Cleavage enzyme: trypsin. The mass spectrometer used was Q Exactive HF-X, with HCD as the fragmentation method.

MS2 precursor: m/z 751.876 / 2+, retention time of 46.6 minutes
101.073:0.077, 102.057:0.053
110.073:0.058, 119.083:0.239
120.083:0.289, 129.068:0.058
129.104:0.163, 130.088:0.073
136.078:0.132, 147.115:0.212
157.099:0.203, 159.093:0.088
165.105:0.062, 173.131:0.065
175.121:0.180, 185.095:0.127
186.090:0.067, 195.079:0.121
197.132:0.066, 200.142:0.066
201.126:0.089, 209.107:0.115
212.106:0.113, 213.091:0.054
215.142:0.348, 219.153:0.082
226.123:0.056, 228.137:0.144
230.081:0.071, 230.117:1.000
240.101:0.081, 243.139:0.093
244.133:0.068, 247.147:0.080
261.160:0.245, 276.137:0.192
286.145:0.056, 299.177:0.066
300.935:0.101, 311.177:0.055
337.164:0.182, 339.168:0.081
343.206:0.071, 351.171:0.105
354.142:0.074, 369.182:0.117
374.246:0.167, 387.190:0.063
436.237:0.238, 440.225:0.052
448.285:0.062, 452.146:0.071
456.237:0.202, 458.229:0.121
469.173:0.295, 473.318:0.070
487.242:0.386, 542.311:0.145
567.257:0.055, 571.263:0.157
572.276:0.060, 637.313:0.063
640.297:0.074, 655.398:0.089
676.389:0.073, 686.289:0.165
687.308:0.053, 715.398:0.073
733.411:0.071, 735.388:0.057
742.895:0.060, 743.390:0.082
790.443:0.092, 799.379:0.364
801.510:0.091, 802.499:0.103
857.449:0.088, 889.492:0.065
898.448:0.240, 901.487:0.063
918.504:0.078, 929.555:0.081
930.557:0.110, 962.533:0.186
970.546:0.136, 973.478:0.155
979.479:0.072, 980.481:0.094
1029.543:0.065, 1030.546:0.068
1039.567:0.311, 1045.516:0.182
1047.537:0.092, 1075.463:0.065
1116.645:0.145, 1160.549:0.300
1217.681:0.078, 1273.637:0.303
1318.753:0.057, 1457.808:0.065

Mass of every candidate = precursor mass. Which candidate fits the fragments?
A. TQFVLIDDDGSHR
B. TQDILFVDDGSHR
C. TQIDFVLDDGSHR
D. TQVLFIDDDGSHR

C; TQIDFVLDDGSHR. How many b and y ions match? 7 for A, 9 for B, 12 for C and 7 for D.

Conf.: confident
Peak identities: imm(Q) 101.073, imm(H) 110.073, imm(F) 120.083, y1 175.121, b2-H2O 212.106, b2-NH3 213.091, b2 230.117, b3 343.206, b4-H2O 440.225, y4 456.237, b4 458.229, y5 571.263, y11²⁺ 637.313, y6 686.289, y7 799.379, y8 898.448, y9 1045.516, y10 1160.549, y11 1273.637
Looks chimeric with: SPTTWQSQLVINK, charge 2, m/z 751.41; its peaks: y1 147.115, b2 185.095, y2 261.160, b3 286.145, y3 374.246, b4 387.190, y8 929.555